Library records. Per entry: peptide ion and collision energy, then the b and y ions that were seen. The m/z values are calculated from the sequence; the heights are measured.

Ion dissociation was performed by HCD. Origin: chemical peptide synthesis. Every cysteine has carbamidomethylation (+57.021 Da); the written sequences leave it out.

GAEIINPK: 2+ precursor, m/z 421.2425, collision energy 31
[129.066, 100] "b2+"
[147.113, 50] "y1+"
[236.150, 10] "y4++"
[244.166, 93] "y2+"
[258.108, 45] "b3+"
[292.692, 1] "y5++"
[358.208, 52] "y3+"
[371.193, 6] "b4+"
[392.732, 1] "y7++"
[471.293, 58] "y4+"
[484.277, 1] "b5+"
[584.377, 50] "y5+"
[598.320, 7] "b6+"
[713.419, 54] "y6+"

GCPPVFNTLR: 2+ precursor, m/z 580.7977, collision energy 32
[175.119, 11] "y1+"
[218.059, 17] "b2+"
[288.203, 1] "y2+"
[315.112, 1] "b3+"
[412.165, 1] "b4+"
[423.745, 20] "y7++"
[472.272, 100] "y8++"
[503.294, 3] "y4+"
[552.287, 1] "y9++"
[650.362, 9] "y5+"
[749.430, 6] "y6+"
[846.483, 29] "y7+"
[943.536, 40] "y8+"

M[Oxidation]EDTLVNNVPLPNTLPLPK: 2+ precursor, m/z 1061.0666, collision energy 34
[147.113, 7] "y1+"
[244.166, 48] "y2+"
[277.085, 18] "b2+"
[392.112, 16] "b3+"
[454.302, 46] "y4+"
[493.160, 21] "b4+"
[567.386, 6] "y5+"
[606.244, 13] "b5+"
[705.312, 7] "b6+"
[879.530, 43] "y8+"
[933.398, 4] "b8+"
[1032.467, 6] "b9+"
[1089.667, 100] "y10+"
[1188.735, 9] "y11+"
[1302.778, 7] "y12+"
[1416.821, 17] "y13+"
[1515.889, 12] "y14+"

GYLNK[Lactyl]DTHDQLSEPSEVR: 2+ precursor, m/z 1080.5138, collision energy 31
[175.119, 18] "y1+"
[221.092, 11] "b2+"
[274.187, 23] "y2+"
[334.176, 8] "b3+"
[403.230, 2] "y3+"
[448.219, 6] "b4+"
[490.262, 2] "y4+"
[587.315, 100] "y5+"
[648.335, 8] "b5+"
[699.336, 4] "y12++"
[716.357, 16] "y6+"
[756.850, 4] "y13++"
[763.362, 8] "b6+"
[803.389, 37] "y7+"
[856.908, 9] "y14++"
[864.410, 4] "b7+"
[913.929, 15] "y15++"
[916.473, 15] "y8+"
[970.471, 23] "y16++"
[1001.469, 15] "b8+"
[1044.532, 11] "y9+"
[1052.003, 1] "y17++"
[1116.496, 16] "b9+"
[1159.559, 18] "y10+"
[1244.554, 6] "b10+"
[1296.618, 21] "y11+"
[1357.638, 18] "b11+"
[1397.666, 23] "y12+"
[1444.670, 7] "b12+"
[1512.693, 16] "y13+"
[1573.713, 23] "b13+"
[1670.766, 1] "b14+"
[1712.809, 1] "y14+"
[1826.852, 1] "y15+"
[1886.840, 3] "b16+"

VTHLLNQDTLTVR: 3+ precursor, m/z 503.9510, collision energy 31
[175.119, 48] "y1+"
[201.123, 13] "b2+"
[244.663, 1] "y4++"
[274.187, 14] "y2+"
[295.187, 1] "y5++"
[338.182, 23] "b3+"
[339.700, 7] "b6++"
[352.701, 1] "y6++"
[375.235, 100] "y3+"
[403.730, 5] "b7++"
[416.730, 2] "y7++"
[451.266, 38] "b4+"
[488.319, 82] "y4+"
[511.767, 7] "b9++"
[564.350, 23] "b5+"
[568.309, 1] "b10++"
[589.367, 60] "y5+"
[655.365, 1] "y11++"
[678.393, 12] "b6+"
[704.394, 56] "y6+"
[806.452, 6] "b7+"
[832.452, 1] "y7+"
[921.479, 15] "b8+"
[1022.527, 1] "b9+"

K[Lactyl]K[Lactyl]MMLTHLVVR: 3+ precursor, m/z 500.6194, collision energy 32
[175.119, 69] "y1+"
[201.123, 76] "b2++"
[274.187, 12] "y2+"
[312.203, 69] "y5++"
[362.727, 10] "y6++"
[373.256, 100] "y3+"
[401.239, 41] "b2+"
[419.269, 26] "y7++"
[439.230, 3] "b6++"
[484.789, 33] "y8++"
[486.340, 68] "y4+"
[507.759, 7] "b7++"
[532.280, 34] "b3+"
[550.309, 74] "y9++"
[564.301, 10] "b8++"
[623.399, 35] "y5+"
[650.367, 33] "y10++"
[663.320, 33] "b4+"
[724.446, 45] "y6+"
[776.404, 44] "b5+"
[837.531, 11] "y7+"
[877.452, 3] "b6+"
[968.571, 2] "y8+"
[1099.611, 6] "y9+"

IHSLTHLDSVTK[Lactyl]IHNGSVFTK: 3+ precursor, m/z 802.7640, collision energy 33
[147.113, 54] "y1+"
[248.160, 31] "y2+"
[251.150, 100] "b2+"
[338.182, 24] "b3+"
[395.229, 34] "y3+"
[445.230, 28] "y8++"
[552.314, 24] "b5+"
[638.351, 24] "y6+"
[752.394, 35] "y7+"
[889.453, 50] "y8+"
[927.989, 18] "y16++"
[1002.537, 19] "y9+"
[1035.055, 12] "y18++"
[1078.571, 41] "y19++"
[1103.584, 15] "b10+"
[1303.700, 20] "y11+"
[1517.832, 14] "b13+"

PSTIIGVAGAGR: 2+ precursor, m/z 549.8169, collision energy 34
[175.119, 25] "y1+"
[185.092, 14] "b2+"
[232.140, 2] "y2+"
[286.140, 28] "b3+"
[360.199, 9] "y4+"
[399.224, 20] "b4+"
[431.236, 20] "y5+"
[512.308, 3] "b5+"
[530.305, 13] "y6+"
[587.326, 100] "y7+"
[700.410, 94] "y8+"
[813.494, 26] "y9+"
[914.542, 29] "y10+"
[1001.574, 37] "y11+"

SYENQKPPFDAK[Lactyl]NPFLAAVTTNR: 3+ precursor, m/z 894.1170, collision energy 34
[175.119, 25] "y1+"
[246.132, 3] "y4++"
[251.103, 14] "b2+"
[289.162, 3] "y2+"
[380.145, 8] "b3+"
[390.210, 6] "y3+"
[491.257, 23] "y4+"
[494.188, 8] "b4+"
[545.306, 3] "y10++"
[590.326, 20] "y5+"
[622.247, 13] "b5+"
[661.363, 40] "y6+"
[732.400, 72] "y7+"
[750.342, 2] "b6+"
[845.484, 54] "y8+"
[847.394, 4] "b7+"
[917.478, 3] "y16++"
[966.005, 13] "y17++"
[992.552, 24] "y9+"
[1089.605, 100] "y10+"
[1203.648, 32] "y11+"
[1206.543, 3] "b10+"
[1215.624, 7] "y21++"
[1277.580, 9] "b11+"
[1403.764, 4] "y12+"
[1474.801, 3] "y13+"
[1477.696, 5] "b12+"
[1591.739, 6] "b13+"